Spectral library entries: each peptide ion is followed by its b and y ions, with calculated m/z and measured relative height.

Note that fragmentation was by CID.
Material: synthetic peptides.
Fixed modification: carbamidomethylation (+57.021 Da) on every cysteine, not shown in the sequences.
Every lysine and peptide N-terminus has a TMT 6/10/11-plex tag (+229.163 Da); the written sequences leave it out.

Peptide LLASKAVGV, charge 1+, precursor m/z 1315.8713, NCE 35
456.34 4 b2
527.38 5 b3
614.41 3 b4
702.47 4 y5
789.50 9 y6
860.54 7 y7
971.67 44 b5
973.62 12 y8
1042.70 86 b6
1141.77 100 b7
1198.79 32 b8

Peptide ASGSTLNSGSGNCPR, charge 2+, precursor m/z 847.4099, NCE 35
272.17 7 y2
301.21 36 b1
388.24 21 b2
432.20 7 y3
445.26 21 b3
532.29 29 b4
546.25 7 y4
603.27 21 y5
633.34 43 b5
690.30 21 y6
746.42 43 b6
747.32 71 y7
834.35 29 y8
860.47 50 b7
947.50 21 b8
948.40 64 y9
1004.52 7 b9
1061.48 43 y10
1091.55 14 b10
1148.57 14 b11
1162.53 36 y11
1249.56 14 y12
1262.62 29 b12
1306.58 64 y13
1393.61 100 y14
1422.65 36 b13
1519.70 21 b14

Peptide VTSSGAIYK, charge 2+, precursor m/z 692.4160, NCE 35
329.24 44 b1
376.28 56 y1
430.29 22 b2
477.78 2 y7^2
517.32 19 b3
528.30 3 y8^2
539.34 81 y2
604.35 21 b4
652.42 39 y3
661.37 55 b5
723.46 15 y4
732.41 53 b6
780.48 36 y5
845.49 57 b7
867.51 32 y6
954.55 40 y7
1008.56 28 b8
1055.59 100 y8

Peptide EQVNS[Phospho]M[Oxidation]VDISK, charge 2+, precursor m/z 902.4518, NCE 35
359.21 11 b1
376.28 100 y1
395.75 47 y5^2
463.31 12 y2
469.26 2 y6^2
487.27 13 b2
576.39 31 y3
586.34 14 b3
659.32 4 y9^2
691.42 8 y4
700.38 7 b4
790.49 6 y5
867.38 12 b5
937.52 5 y6
1104.52 2 y7
1113.48 3 b7
1218.56 1 y8
1228.51 11 b8
1317.63 3 y9
1341.60 4 b9
1428.63 4 b10

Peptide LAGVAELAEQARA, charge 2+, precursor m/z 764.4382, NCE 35
317.19 5 y3
343.25 41 b1
414.29 31 b2
445.25 33 y4
471.31 43 b3
529.29 2 y10^2
557.80 5 y11^2
570.38 53 b4
574.29 10 y5
593.31 2 y12^2
641.42 47 b5
645.33 19 y6
719.91 59 b12^2
758.42 5 y7
770.46 62 b6
883.55 43 b7
887.46 31 y8
954.58 40 b8
958.50 76 y9
1057.56 19 y10
1083.62 43 b9
1114.59 84 y11
1185.62 100 y12
1211.68 12 b10
1282.72 5 b11